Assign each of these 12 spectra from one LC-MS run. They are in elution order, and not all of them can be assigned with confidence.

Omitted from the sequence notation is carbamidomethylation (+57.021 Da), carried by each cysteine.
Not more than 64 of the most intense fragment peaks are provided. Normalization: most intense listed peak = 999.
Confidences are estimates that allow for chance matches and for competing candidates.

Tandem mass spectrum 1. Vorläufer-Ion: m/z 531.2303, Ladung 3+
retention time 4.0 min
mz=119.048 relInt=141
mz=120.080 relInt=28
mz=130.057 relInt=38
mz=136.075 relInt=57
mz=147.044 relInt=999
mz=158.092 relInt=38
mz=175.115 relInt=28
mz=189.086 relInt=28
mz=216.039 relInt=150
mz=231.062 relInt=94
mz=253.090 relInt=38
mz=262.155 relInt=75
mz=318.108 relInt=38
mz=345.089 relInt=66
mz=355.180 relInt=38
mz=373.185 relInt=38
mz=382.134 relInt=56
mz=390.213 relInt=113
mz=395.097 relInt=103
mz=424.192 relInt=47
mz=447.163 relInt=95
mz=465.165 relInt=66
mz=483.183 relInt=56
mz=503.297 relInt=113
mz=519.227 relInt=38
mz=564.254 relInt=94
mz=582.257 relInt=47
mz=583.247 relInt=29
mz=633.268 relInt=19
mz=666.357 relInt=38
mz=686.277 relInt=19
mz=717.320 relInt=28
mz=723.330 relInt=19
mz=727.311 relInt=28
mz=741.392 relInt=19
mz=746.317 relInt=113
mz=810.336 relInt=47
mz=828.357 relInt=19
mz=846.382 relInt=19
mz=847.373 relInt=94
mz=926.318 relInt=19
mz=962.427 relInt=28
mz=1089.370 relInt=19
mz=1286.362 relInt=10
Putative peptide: EDHTVYTY[+79.9663]IQSR
Confidence: 90%
Other possibilities: EDHTVYT[+79.9663]YIQSR - 10%
Positional isomers that this scan does not fully resolve.
Molecular formula: C66H99N18O26P
Assignments under the best match:
  262.155 y2
  390.213 y3
  503.297 y4
  746.317 y5
  847.373 y6
  424.192 y6²⁺
  382.134 b3
  483.183 b4
  582.257 b5
  846.382 b7
  158.092 y1-NH3
  373.185 y3-NH3
  465.165 b4-H2O
  564.254 b5-H2O
  727.311 b6-H2O
  828.357 b7-H2O
  136.075 Y immonium

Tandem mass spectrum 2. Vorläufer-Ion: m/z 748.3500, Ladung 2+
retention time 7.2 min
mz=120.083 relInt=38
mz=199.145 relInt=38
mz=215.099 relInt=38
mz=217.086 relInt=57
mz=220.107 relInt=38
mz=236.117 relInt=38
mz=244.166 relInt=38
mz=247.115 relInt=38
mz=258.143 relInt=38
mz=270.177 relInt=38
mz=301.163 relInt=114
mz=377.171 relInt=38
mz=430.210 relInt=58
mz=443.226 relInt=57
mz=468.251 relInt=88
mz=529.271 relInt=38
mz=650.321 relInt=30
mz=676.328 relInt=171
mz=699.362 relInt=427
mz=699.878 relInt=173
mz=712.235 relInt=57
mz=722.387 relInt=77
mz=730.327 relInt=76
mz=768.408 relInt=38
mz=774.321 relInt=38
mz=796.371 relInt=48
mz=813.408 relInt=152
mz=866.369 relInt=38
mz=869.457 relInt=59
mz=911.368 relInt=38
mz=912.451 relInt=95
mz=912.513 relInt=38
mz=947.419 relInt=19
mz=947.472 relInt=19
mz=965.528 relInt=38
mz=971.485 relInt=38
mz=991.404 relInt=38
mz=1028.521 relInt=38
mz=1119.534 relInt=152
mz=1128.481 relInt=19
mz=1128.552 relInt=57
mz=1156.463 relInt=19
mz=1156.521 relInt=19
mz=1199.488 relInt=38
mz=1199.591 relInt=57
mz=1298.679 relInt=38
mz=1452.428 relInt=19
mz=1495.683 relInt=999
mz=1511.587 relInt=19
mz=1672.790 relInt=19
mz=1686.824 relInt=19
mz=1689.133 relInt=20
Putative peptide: VVATDVHFVEGS[+79.9663]R
Confidence: 99%
Molecular formula: C62H99N18O23P
Assignments:
  774.321 y6
  911.368 y7
  199.145 b2
  722.387 b7
  869.457 b8
  301.163 y3-H3PO4
  430.210 y4-H3PO4
  529.271 y5-H3PO4
  813.408 y7-H3PO4
  1128.552 y10-H3PO4
  1199.591 y11-H3PO4
  468.251 b5-H2O
  699.362 precursor-H3PO4²⁺
  120.083 F immonium

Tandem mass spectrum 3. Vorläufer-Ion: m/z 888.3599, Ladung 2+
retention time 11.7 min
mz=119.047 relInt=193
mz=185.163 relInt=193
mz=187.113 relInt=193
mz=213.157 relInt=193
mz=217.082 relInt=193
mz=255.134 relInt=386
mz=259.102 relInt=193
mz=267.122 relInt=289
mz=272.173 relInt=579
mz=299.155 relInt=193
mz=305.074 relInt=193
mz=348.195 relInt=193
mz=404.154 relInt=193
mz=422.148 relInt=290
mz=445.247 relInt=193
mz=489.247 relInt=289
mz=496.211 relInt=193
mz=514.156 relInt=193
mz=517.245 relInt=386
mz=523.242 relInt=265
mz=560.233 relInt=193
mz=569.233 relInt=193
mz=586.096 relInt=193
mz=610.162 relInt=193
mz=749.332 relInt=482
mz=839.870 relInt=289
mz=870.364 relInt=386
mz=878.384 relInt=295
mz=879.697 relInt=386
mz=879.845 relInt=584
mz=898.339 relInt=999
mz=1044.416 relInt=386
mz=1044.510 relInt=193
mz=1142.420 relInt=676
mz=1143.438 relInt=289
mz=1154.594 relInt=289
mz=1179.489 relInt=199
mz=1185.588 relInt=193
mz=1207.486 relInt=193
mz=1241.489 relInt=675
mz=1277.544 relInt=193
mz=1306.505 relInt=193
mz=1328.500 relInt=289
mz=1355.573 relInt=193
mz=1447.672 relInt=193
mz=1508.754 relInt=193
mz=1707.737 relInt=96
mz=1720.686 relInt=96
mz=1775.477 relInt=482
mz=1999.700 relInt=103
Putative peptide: EEYLVDEPTCST[+79.9663]PR
Confidence: 65%
Other possibilities: EEYLVDEPTCS[+79.9663]TPR - 15%; EEYLVDEPT[+79.9663]CSTPR - 5%
Positional isomers that this scan does not fully resolve.
Assignments under the best match:
  272.173 y2
  898.339 y7
  1142.420 y9
  1241.489 y10
  422.148 b3
  749.332 b6
  878.384 b7
  879.845 precursor-NH3²⁺

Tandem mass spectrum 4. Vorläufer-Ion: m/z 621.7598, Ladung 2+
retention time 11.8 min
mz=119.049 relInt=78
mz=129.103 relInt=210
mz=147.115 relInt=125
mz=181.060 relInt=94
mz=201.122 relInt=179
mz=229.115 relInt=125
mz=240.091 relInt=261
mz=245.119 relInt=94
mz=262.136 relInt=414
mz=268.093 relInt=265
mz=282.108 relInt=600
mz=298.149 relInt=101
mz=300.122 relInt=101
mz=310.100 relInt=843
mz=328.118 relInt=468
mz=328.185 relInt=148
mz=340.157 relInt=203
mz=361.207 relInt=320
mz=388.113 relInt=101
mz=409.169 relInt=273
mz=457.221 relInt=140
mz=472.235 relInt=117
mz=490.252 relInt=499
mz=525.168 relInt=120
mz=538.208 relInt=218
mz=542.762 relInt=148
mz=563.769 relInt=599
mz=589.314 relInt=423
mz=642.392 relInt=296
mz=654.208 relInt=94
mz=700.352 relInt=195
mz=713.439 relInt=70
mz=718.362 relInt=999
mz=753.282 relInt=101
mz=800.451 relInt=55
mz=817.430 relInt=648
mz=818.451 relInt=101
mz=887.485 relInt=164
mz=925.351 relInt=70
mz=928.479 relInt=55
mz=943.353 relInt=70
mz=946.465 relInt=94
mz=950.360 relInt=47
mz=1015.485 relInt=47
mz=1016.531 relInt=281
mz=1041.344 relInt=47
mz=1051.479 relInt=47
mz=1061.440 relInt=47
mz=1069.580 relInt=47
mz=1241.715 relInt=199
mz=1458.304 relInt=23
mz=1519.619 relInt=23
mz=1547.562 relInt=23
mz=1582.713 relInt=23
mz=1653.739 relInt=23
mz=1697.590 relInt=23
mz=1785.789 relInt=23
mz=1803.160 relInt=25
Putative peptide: [+42.0106]-SS[+79.9663]EVEVEVDK
Confidence: 65%
Other possibilities: [+42.0106]-S[+79.9663]SEVEVEVDK - 30%
Positional isomers that this scan does not fully resolve.
Assignments under the best match:
  147.115 y1
  262.136 y2
  361.207 y3
  490.252 y4
  589.314 y5
  718.362 y6
  817.430 y7
  946.465 y8
  525.168 b4
  654.208 b5
  753.282 b6
  129.103 y1-H2O
  472.235 y4-H2O
  700.352 y6-H2O
  928.479 y8-H2O
  1015.485 y9-H3PO4
  328.118 b3-H3PO4
  328.185 int VEV

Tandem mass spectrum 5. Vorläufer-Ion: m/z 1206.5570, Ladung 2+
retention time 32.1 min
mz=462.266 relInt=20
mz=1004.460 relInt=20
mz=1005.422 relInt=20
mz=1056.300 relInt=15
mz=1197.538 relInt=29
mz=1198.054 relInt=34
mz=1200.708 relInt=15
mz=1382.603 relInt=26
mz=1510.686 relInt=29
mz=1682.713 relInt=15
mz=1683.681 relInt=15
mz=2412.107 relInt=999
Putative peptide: ESTLEAVGDKPLAEQCTFCEK
Confidence: 60%
Assignments:
  1382.603 y11
  1510.686 y12
  1197.538 precursor-H2O²⁺
  1198.054 precursor-NH3²⁺
  2412.107 precursor

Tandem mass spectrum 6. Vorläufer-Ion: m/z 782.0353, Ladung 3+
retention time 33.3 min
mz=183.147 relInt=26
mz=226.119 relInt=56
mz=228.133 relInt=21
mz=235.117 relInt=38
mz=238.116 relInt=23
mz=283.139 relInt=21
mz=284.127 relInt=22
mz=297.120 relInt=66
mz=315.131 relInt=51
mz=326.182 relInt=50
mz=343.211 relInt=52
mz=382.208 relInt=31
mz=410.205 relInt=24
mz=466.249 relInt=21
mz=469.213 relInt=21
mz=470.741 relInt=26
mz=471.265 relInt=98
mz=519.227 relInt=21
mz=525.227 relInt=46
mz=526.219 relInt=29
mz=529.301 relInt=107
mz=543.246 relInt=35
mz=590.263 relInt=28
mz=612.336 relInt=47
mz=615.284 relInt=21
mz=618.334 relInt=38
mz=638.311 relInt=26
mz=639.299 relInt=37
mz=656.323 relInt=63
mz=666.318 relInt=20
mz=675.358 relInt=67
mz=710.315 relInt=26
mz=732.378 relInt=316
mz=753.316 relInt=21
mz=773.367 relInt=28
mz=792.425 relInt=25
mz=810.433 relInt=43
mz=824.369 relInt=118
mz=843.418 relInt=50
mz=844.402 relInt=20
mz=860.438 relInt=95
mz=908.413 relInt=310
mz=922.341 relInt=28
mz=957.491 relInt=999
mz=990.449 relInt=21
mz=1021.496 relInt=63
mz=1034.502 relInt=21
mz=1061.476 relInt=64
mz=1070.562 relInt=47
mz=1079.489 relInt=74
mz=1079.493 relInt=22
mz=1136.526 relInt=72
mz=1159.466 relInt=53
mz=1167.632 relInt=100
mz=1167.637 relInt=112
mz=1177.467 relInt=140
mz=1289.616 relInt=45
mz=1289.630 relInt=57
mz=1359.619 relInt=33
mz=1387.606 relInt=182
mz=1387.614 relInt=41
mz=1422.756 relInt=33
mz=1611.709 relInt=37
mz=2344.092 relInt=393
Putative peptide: FSPHTNS[+79.9663]APSAPLPQGGFGAPAR
Confidence: 65%
Other possibilities: FSPHT[+79.9663]NSAPSAPLPQGGFGAPAR - 15%; FS[+79.9663]PHTNSAPSAPLPQGGFGAPAR - 15%
Positional isomers that this scan does not fully resolve.
Assignments under the best match:
  343.211 y3
  471.265 y5
  618.334 y6
  675.358 y7
  732.378 y8
  860.438 y9
  957.491 y10
  1070.562 y11
  1167.632 y12
  1422.756 y15
  469.213 b4
  235.117 b4²⁺
  922.341 b8
  1177.467 b11
  1387.606 b13
  326.182 y3-NH3
  843.418 y9-NH3
  470.741 y10-NH3²⁺
  824.369 b8-H3PO4
  1079.489 b11-H3PO4
  1159.466 b11-H2O
  1289.630 b13-H3PO4
  2344.092 precursor
  226.119 int PQ
  283.139 int PQG

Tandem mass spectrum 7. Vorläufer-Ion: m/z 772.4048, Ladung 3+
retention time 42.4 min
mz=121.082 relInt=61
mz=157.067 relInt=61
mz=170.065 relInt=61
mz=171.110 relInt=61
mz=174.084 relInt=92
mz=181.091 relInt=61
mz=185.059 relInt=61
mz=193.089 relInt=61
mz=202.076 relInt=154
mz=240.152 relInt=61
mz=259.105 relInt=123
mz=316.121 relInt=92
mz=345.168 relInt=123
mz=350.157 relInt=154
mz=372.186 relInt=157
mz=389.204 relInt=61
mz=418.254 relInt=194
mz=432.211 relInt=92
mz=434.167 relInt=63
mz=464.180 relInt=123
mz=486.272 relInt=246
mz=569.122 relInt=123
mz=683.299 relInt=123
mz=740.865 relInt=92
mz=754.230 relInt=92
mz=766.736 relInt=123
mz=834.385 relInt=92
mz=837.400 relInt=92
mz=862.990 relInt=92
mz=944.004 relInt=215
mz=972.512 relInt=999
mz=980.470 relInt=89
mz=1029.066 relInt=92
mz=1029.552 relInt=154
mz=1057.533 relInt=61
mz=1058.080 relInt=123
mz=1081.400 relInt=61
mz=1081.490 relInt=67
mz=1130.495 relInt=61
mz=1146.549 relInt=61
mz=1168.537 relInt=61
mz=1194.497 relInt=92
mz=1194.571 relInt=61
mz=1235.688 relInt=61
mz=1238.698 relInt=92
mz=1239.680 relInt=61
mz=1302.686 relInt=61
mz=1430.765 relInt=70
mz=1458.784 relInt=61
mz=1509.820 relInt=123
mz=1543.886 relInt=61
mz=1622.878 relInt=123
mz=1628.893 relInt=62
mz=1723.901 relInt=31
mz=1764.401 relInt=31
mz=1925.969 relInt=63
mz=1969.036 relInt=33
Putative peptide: NSGLGYTIIRPGTLQEEPGGQK
Confidence: 90%
Molecular formula: C100H163N29O34
Assignments:
  486.272 y5
  1509.820 y14
  1622.878 y15
  1723.901 y16
  944.004 y17²⁺
  972.512 y18²⁺
  1029.066 y19²⁺
  259.105 b3
  372.186 b4
  185.059 b2-NH3
  766.736 precursor-NH3³⁺

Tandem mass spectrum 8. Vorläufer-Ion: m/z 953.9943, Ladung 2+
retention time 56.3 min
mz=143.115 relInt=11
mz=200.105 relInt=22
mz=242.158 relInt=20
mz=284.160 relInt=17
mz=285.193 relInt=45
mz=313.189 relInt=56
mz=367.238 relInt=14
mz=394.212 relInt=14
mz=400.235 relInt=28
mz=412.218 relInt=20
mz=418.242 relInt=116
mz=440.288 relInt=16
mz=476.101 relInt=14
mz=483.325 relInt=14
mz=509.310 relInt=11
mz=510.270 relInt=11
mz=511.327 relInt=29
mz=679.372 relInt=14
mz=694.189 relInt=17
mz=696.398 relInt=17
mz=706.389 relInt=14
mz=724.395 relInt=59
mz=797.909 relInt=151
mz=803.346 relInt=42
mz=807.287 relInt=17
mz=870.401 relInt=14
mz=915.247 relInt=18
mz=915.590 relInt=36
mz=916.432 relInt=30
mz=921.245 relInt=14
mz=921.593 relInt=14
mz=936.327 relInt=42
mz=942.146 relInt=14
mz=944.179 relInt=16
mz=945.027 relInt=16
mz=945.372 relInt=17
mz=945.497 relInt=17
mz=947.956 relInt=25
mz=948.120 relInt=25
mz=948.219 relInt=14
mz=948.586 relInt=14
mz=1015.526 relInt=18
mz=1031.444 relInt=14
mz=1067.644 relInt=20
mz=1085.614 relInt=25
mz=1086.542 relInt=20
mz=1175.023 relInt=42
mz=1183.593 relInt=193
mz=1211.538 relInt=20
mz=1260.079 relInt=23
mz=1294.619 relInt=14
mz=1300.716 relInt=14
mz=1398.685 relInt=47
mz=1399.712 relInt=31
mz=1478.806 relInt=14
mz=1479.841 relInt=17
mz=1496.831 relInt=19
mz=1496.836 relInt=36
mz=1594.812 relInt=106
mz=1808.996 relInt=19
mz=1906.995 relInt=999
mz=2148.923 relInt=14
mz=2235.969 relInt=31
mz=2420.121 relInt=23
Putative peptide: AAGLPVSQPAVLTSSTS[+79.9663]LK
Confidence: 30%
Other possibilities: AAGLPVSQPAVLTSS[+79.9663]TSLK - 20%; AAGLPVSQPAVLTS[+79.9663]STSLK - 15%; AAGLPVSQPAVLTSST[+79.9663]SLK - 15%
Positional isomers that this scan does not fully resolve.
Assignments under the best match:
  803.346 y7
  916.432 y8
  1015.526 y9
  1086.542 y10
  1183.593 y11
  1398.685 y13
  1594.812 y15
  797.909 y15²⁺
  200.105 b3
  313.189 b4
  509.310 b6
  724.395 b8
  1085.614 y11-H3PO4
  1294.619 y12-NH3
  1300.716 y13-H3PO4
  1496.831 y15-H3PO4
  706.389 b8-H2O
  285.193 a4
  945.497 precursor-NH3²⁺
  1906.995 precursor
  284.160 int PVS
  412.218 int PVSQ

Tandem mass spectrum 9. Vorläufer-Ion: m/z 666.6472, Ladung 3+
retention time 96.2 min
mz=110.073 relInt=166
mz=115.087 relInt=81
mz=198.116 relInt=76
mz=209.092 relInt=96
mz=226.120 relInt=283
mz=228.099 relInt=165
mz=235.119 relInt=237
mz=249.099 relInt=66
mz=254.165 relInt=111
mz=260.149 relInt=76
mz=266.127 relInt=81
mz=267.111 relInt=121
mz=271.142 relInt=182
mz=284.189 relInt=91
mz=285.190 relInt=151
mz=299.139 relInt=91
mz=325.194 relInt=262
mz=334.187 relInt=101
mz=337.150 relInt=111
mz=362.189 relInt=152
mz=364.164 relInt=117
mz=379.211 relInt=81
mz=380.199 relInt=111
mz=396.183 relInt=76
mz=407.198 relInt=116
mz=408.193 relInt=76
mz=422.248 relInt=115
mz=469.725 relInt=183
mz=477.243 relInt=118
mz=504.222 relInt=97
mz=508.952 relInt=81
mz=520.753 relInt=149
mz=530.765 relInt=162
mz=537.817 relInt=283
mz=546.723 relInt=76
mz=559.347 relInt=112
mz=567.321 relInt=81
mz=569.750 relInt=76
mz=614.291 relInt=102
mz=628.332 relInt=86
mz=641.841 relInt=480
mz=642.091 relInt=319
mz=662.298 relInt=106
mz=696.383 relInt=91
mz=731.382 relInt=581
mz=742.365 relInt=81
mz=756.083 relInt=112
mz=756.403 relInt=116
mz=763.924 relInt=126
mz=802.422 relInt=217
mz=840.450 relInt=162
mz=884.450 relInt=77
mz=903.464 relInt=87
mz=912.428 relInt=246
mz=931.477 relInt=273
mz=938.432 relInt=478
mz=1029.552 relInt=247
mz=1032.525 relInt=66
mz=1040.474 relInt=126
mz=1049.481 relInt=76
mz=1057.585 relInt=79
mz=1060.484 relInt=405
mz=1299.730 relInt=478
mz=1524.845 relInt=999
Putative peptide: RPAPPPDAEEPDS[+79.9663]PTTIK
Confidence: 90%
Molecular formula: C83H133N22O33P
Assignments:
  559.347 y5
  938.432 y8
  254.165 b2
  325.194 b3
  422.248 b4
  731.382 b7
  802.422 b8
  931.477 b9
  530.765 b10²⁺
  840.450 y8-H3PO4

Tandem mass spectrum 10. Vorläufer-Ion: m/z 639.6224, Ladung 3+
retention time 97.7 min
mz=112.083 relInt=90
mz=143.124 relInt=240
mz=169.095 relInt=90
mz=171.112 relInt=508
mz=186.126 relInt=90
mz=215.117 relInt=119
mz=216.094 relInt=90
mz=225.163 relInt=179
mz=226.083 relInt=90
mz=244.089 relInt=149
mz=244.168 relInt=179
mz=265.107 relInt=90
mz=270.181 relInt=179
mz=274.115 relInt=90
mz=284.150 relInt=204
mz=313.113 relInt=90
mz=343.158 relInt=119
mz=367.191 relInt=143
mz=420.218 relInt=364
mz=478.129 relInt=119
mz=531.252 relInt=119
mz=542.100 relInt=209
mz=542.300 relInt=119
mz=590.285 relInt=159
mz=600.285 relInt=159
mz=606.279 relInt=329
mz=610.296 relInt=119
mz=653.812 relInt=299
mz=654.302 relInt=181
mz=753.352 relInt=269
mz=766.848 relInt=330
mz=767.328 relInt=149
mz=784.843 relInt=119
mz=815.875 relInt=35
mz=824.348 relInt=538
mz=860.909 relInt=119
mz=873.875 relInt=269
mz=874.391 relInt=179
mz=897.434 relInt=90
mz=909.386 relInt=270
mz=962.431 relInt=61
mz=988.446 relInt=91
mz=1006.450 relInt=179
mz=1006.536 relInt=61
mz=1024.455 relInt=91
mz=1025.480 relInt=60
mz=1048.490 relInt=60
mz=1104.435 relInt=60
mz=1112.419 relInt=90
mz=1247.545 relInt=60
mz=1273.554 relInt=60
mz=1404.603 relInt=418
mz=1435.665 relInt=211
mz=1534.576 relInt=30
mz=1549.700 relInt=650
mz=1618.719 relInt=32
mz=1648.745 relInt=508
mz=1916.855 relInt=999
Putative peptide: VAVNESGRPSS[+79.9663]FGETSGR
Confidence: 65%
Other possibilities: VAVNESGRPS[+79.9663]SFGETSGR - 35%
Positional isomers that this scan does not fully resolve.
Assignments under the best match:
  420.218 y4
  606.279 y6
  753.352 y7
  1104.435 y10
  1404.603 y13
  767.328 y14²⁺
  824.348 y15²⁺
  873.875 y16²⁺
  909.386 y17²⁺
  171.112 b2
  270.181 b3
  215.117 y2-NH3
  531.252 y5-H2O
  1006.450 y10-H3PO4
  610.296 y12-H3PO4²⁺
  653.812 y13-H3PO4²⁺
  1435.665 y14-H3PO4
  1549.700 y15-H3PO4
  1648.745 y16-H3PO4
  367.191 b4-NH3
  1916.855 precursor
  343.158 int VNE

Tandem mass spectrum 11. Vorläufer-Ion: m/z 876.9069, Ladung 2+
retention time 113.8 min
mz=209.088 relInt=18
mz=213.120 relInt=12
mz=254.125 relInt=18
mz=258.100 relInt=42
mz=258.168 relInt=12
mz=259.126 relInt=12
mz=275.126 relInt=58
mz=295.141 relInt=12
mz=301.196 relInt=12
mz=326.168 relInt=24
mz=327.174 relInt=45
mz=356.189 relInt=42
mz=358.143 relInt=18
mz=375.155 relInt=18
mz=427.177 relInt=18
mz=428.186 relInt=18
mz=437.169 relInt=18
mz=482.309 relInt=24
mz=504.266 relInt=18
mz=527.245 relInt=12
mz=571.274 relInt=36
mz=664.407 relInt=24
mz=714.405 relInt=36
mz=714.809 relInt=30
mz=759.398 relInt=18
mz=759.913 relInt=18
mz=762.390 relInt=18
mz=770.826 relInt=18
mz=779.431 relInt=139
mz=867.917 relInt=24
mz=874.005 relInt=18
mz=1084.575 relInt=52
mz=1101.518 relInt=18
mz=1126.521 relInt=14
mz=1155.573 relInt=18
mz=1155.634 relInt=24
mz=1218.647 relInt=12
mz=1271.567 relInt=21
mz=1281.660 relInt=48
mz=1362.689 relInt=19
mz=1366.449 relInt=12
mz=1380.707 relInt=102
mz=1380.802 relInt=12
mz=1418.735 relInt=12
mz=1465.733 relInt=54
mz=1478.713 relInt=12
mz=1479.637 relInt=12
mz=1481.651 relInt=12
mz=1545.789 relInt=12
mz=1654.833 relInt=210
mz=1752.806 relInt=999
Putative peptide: HHVGS[+79.9663]APSGEPSLLER
Confidence: 90%
Molecular formula: C71H114N23O27P
Assignments:
  714.405 y6
  1084.575 y10
  1155.634 y11
  1478.713 y14
  275.126 b2
  427.177 b8²⁺
  1281.660 y13-H3PO4
  1380.707 y14-H3PO4
  759.398 y15-H3PO4²⁺
  356.189 b3-H2O
  571.274 b6-H3PO4
  867.917 precursor-H2O²⁺

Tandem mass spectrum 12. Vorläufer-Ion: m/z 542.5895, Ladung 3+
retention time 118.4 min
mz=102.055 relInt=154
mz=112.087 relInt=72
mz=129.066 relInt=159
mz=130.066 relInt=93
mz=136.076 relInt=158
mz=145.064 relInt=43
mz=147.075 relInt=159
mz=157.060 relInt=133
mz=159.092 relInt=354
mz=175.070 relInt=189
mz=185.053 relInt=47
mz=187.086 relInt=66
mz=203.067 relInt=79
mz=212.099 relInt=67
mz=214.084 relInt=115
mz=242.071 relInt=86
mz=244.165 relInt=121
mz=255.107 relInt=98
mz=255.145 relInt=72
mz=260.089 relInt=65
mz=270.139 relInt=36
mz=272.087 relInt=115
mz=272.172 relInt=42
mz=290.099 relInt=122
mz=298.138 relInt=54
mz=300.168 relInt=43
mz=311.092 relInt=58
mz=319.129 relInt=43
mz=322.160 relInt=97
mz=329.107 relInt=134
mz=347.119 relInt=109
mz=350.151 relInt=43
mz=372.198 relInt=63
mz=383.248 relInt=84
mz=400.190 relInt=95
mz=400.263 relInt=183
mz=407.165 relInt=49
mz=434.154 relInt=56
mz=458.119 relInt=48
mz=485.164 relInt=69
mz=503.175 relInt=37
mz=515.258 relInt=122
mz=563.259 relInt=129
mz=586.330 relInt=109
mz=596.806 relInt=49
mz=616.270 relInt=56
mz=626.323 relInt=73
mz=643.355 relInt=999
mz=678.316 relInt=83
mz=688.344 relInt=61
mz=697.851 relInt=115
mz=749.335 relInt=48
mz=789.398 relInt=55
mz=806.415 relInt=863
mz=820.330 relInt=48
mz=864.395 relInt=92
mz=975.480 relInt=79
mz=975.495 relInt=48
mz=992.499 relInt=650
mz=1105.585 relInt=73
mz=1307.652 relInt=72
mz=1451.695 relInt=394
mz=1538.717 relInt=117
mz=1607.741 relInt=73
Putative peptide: SSGSDSIWYGADRPK
Confidence: 99%
Molecular formula: C70H104N20O25
Assignments:
  244.165 y2
  400.263 y3
  586.330 y5
  643.355 y6
  806.415 y7
  992.499 y8
  1105.585 y9
  596.806 y10²⁺
  1307.652 y11
  697.851 y12²⁺
  1451.695 y13
  1538.717 y14
  175.070 b2
  319.129 b4
  434.154 b5
  626.323 y6-NH3
  789.398 y7-NH3
  975.480 y8-NH3
  157.060 b2-H2O
  214.084 b3-H2O
  503.175 b6-H2O
  147.075 a2
  129.066 int GA
  203.067 int SD
  260.089 int GSD
  272.087 int SDS-H2O
  290.099 int SDS
  347.119 int SGSD
  350.151 int WY
  112.087 R-NH3 immonium
  136.076 Y immonium
  159.092 W immonium

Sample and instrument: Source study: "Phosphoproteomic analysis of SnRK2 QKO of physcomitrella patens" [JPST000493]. The study looks for phosphoproteins that act downstream of SnRK2 protein kinases in abscisic acid (ABA) signalling in the moss Physcomitrella patens. Phosphoproteomes of a SnRK2 quadruple knockout mutant were measured by label-free LC-MS/MS, presumably alongside wild type. Protease: trypsin. The data come from TripleTOF 5600.